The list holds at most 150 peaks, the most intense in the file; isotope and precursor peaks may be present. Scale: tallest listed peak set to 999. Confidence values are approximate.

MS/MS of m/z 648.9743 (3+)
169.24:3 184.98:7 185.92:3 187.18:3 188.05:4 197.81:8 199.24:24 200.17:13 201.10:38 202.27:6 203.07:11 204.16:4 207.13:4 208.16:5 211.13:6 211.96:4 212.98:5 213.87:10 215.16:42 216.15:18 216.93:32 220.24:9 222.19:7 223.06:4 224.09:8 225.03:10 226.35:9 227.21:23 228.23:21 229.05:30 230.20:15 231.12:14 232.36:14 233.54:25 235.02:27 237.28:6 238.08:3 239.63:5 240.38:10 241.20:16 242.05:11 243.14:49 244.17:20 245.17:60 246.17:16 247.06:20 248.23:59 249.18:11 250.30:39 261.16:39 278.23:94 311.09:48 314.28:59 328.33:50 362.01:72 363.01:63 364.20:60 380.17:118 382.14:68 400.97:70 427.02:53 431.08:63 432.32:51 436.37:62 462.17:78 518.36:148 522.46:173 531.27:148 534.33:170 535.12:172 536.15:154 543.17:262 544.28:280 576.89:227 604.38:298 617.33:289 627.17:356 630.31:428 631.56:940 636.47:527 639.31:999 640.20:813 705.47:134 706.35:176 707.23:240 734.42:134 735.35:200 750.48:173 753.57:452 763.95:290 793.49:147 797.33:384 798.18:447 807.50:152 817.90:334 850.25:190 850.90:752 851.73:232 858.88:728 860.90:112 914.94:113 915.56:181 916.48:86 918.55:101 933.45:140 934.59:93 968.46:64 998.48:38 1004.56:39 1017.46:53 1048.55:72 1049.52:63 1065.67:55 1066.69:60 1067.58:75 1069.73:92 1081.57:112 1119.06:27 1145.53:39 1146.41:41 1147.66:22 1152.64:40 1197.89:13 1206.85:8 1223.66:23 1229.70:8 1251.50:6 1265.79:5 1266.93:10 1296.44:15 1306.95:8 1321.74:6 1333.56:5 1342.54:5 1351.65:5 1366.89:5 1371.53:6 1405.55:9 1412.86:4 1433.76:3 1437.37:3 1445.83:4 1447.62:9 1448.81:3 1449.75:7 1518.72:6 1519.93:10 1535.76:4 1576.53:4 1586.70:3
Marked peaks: 380.17 [y3 +AQR(+6.02)]; 793.49 [y7]; 763.95 [y14^2+]; 807.50 [y15^2+ +S]; 850.90 [y16^2+ +S]; 915.56 [y17^2+ +E]; 245.17 [b2 +DE]; 750.48 [b7]; 968.46 [b9 +AM(+15.99)]; 1081.57 [b10 +L]; 1152.64 [b11 +A]; 576.89 [b11^2+]; 1223.66 [b12 +A]; 705.47 [y6-17]; 706.35 [y13-18^2+]; 227.21 [b2-18]
Best candidate: DESSPYAAM(+15.99)LAAQDVAQR(+6.02)
Match probability: 95%
PTMs: oxidation on M9 and a heavy SILAC label on R18 | Chemical formula: C74[13C]6H127N23O31S | Theoretical neutral mass: 1943.8990 Da | Precursor mass error: +1.0 ppm | Share of listed intensity explained: 17% | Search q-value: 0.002 | Protein: Small ribosomal subunit protein uS11 (RPS14, P62263) | Observed mass: 1943.901 Da | Residues whose order the peaks leave open: P5-A7, A8-M9, Q13-V15, A16-R18

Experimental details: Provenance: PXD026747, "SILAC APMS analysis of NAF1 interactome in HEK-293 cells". Biological source: Homo sapiens. Proteins were proteolysed with trypsin. Source instrument: LTQ Orbitrap Elite. Low-resolution MS/MS; allow 0.5 m/z on fragment masses.